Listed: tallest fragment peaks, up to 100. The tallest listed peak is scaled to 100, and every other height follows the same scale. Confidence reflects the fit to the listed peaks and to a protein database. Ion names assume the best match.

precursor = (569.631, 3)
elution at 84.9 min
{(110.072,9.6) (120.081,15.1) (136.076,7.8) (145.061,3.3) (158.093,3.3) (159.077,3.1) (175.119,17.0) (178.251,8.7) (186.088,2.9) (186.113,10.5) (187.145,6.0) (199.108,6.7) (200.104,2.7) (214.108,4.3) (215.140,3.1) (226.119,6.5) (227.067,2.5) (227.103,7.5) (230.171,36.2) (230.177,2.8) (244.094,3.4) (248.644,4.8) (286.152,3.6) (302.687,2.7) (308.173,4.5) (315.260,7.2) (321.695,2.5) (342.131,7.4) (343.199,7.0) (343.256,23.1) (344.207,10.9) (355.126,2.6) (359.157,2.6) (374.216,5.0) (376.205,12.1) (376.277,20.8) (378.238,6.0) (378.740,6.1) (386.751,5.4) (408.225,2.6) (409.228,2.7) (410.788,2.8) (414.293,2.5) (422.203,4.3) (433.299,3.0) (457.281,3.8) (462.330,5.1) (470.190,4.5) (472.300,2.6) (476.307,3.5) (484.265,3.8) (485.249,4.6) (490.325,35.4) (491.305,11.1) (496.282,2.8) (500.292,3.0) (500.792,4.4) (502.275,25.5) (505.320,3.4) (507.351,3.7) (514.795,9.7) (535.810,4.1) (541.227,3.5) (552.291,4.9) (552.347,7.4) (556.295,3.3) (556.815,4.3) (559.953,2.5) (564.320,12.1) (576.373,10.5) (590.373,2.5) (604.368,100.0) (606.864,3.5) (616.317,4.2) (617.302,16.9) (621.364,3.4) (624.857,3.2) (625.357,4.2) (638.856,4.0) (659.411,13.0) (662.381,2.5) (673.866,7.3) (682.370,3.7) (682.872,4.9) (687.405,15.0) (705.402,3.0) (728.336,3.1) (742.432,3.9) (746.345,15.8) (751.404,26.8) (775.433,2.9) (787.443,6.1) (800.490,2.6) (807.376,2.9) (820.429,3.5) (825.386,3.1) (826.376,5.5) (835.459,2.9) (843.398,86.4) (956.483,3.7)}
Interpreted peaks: immonium F (120.081), y1-NH3 (158.093), y1 (175.119), PE-CO internal (199.108), QA internal (200.104), PE internal (227.103), tag ion (230.171), DQ internal (244.094), y2-NH3 (286.152), a1 (315.260), PED internal (342.131), b1 (343.256), y3 (374.216), y7²⁺ (422.203), a2 (462.330), PEDQ internal (470.190), y4-H2O (484.265), y4-NH3 (485.249), b2 (490.325), y4 (502.275), PEDQA internal (541.227), a3 (576.373), b3 (604.368), y5 (617.302), b4-CH4SO (687.405), y6-H2O (728.336), y6 (746.345), b4 (751.404), b5-CH4SO (800.490), y7-H2O (825.386), y7-NH3 (826.376), y7 (843.398), y8 (956.483)
Candidate: (+229.16)-LFNM(+15.99)LPEDQAQR (prob. 99%)
Chemical formula: C71[13C]4H120N19[15N]O23S | Theoretical neutral mass: 1705.8660 Da | Cleavages seen: 10 of 11 | From protein: HD superfamily metal-dependent phosphohydrolase (Dhaf_3216, B8G1I3) | Taxon: Desulfitobacterium hafniense | Measured neutral mass: 1705.871 Da | Order taken from the database: A10-Q11

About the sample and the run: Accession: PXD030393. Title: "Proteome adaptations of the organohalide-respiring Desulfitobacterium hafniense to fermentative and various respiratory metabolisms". The origin of the sample is Desulfitobacterium hafniense DCB-2. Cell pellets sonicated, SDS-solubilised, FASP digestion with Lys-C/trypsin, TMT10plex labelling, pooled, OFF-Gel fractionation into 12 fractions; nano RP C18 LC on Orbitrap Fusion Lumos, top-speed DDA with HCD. Sample conditions: strain: DCB-2; material: cells; extract: OFF-Gel peptide fraction; fraction: 01. Digestion: trypsin. Fragmentation: HCD; instrument: Orbitrap Fusion Lumos.